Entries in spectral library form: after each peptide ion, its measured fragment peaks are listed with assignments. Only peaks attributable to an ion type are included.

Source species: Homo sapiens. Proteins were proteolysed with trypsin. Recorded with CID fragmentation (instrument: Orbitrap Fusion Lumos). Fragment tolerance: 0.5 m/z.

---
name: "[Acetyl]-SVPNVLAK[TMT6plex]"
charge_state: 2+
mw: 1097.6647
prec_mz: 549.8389
data:
  376.3: 0.18  # y1+
  435.9: 1.00  # y6++
  440.3: 0.01  # b4+
  447.4: 0.24  # y2+
  485.4: 0.07  # y7++
  539.3: 0.22  # b5+
  540.2: 0.01  # b5+ iso1
  541.0: 0.15  # p-H2O++
  560.5: 0.26  # y3+
  561.4: 0.02  # y3+ iso1
  652.4: 0.22  # b6+
  653.4: 0.02  # b6+ iso1
  723.5: 0.16  # b7+
  724.4: 0.02  # b7+ iso1
  870.6: 0.04  # y6+
How sure: confident

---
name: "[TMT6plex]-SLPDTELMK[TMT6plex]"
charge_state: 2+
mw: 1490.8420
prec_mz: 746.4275
data:
  289.2: 0.04  # a1+
  317.2: 0.25  # b1+
  376.4: 0.16  # y1+
  402.3: 0.13  # a2+
  412.3: 0.03  # b2-H2O+
  430.4: 0.32  # b2+
  507.3: 0.14  # y2+
  588.5: 0.04  # y8++
  620.4: 0.16  # y3+
  621.3: 0.03  # y3+ iso1
  642.4: 0.57  # b4+
  643.2: 0.05  # b4+ iso1
  737.5: 0.29  # p-H2O++
  850.6: 0.66  # y5+
  851.6: 0.07  # y5+ iso1
  872.5: 0.15  # b6+
  873.6: 0.02  # b6+ iso1
  965.6: 0.03  # y6+
  985.5: 0.11  # b7+
  986.5: 0.02  # b7+ iso1
  1044.6: 0.02  # y7-H2O+
  1062.6: 1.00  # y7+
  1063.6: 0.11  # y7+ iso1
  1116.7: 0.13  # b8+
  1117.5: 0.02  # b8+ iso1
  1175.7: 0.11  # y8+
How sure: confident

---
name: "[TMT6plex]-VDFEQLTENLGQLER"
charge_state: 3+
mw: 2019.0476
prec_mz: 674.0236
data:
  304.3: 0.08  # y2+
  417.3: 0.16  # y3+
  523.0: 0.18  # b7-H2O++
  530.6: 0.07  # y9++
  532.0: 0.20  # b7++
  545.3: 0.12  # y4+
  546.4: 0.05  # y4+ iso1
  585.3: 0.28  # y5-NH3+
  586.4: 0.09  # y5-NH3+ iso1
  602.4: 0.51  # y5+
  653.6: 0.16  # b9++
  668.3: 0.17  # p-H2O+++
  710.2: 1.00  # b10++
  715.4: 0.09  # y6+
  720.4: 0.06  # b4+
  738.7: 0.15  # b11++
  802.4: 0.06  # b12++
  829.5: 0.12  # y7+
  848.5: 0.13  # b5+
  849.5: 0.05  # b5+ iso1
  859.3: 0.43  # b13++
  923.8: 0.30  # b14++
  958.5: 0.06  # y8+
  961.6: 0.15  # b6+
  962.5: 0.07  # b6+ iso1
  1059.5: 0.06  # y9+
  1062.6: 0.06  # b7+
How sure: confident

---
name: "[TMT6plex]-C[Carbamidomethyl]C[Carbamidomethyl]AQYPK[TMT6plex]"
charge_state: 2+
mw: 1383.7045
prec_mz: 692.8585
data:
  362.3: 0.06  # a1+
  376.3: 0.09  # y1+
  390.2: 0.08  # b1+
  473.4: 0.56  # y2+
  621.4: 0.13  # b3+
  622.4: 0.06  # b3+ iso1
  636.5: 0.20  # y3+
  684.0: 1.00  # p-H2O++
  749.4: 0.39  # b4+
  750.6: 0.05  # b4+ iso1
  764.5: 0.05  # y4+
  835.6: 0.09  # y5+
  884.5: 0.15  # a5+
  912.5: 0.52  # b5+
  913.6: 0.06  # b5+ iso1
  995.7: 0.20  # y6+
How sure: confident

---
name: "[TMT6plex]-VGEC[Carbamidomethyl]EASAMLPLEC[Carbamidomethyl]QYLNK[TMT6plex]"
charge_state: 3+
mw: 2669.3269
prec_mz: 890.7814
data:
  376.3: 0.12  # y1+
  473.4: 0.12  # y2-NH3+
  490.4: 0.33  # y2+
  491.2: 0.08  # y2+ iso1
  583.1: 0.40  # b9++
  603.5: 0.22  # y3+
  604.5: 0.08  # y3+ iso1
  639.5: 0.28  # b10++
  697.6: 0.72  # y9++
  754.1: 0.22  # y10++
  766.4: 0.16  # y4+
  875.5: 0.12  # b6+
  1033.6: 0.33  # b8+
  1034.7: 0.99  # b16++
  1054.6: 0.15  # y6+
  1091.2: 0.21  # b17++
  1164.6: 0.38  # b9+
  1277.6: 1.00  # b10+
  1278.6: 0.67  # b10+ iso1
  1376.8: 0.19  # y9-NH3+
  1377.7: 0.14  # y9-NH3+ iso1
  1393.7: 0.43  # y9+
  1394.7: 0.33  # y9+ iso1
How sure: confident